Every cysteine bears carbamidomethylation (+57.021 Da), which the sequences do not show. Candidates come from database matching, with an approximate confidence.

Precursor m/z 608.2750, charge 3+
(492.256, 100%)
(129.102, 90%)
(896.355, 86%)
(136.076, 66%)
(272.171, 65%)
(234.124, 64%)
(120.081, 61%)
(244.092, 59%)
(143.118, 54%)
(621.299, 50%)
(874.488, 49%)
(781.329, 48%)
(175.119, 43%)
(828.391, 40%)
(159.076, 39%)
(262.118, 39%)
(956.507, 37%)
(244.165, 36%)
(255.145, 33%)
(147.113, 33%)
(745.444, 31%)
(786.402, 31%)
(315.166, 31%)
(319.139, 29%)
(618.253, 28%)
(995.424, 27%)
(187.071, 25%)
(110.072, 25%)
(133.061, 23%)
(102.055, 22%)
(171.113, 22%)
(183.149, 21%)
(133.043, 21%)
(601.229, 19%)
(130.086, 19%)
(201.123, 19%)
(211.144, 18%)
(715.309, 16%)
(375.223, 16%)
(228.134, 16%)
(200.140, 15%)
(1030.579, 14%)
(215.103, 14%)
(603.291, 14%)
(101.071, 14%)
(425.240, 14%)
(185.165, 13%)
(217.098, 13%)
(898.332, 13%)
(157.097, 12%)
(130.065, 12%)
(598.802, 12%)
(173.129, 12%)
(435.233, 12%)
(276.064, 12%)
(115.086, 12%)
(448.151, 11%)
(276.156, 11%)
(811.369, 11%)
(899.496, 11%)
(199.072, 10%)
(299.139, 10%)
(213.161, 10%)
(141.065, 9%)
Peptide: GIGM[Oxidation]NEPLVDCEGYPR (prob. 99%)
Chemical formula: C76H119N21O27S2
Precursor error: +0.3 ppm
Intensity explained: 56%
Protein: 26S proteasome non-ATPase regulatory subunit 9 (PSMD9, O00233)
Protein positions: 49-64
Neutral mass: 1821.803 Da
Ions assigned: 175.119: y1 | 272.171: y2 | 435.233: y3 | 492.256: y4 | 621.299: y5 | 781.329: y6 | 896.355: y7 | 995.424: y8 | 171.113: b2 | 228.134: b3 | 618.253: b6 | 715.309: b7 | 828.391: b8 | 255.145: y2-NH3 | 601.229: b6-NH3 | 811.369: b8-NH3 | 143.118: a2 | 200.140: a3 | 159.076: EG-CO internal | 183.149: PL-CO internal | 185.165: LV-CO internal | 187.071: EG internal | 211.144: PL internal | 213.161: LV internal | 215.103: VD internal | 244.092: NE internal | 276.064: DC internal | 425.240: PLVD internal | 448.151: GM[Oxidation]NE internal | 102.055: E immonium | 133.043: C(cam) immonium | 136.076: Y immonium

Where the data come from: The sample analysed here came from Homo sapiens. The sample: strain: primary erythroid progenitor (CFU-E) cells; material: whole cell lysate; clinical group: healthy donor; treatment: unstimulated, growth factor deprived; method: label-free LC-MS/MS, Q Exactive. Proteolytic enzyme: trypsin. How were the ions fragmented? By HCD.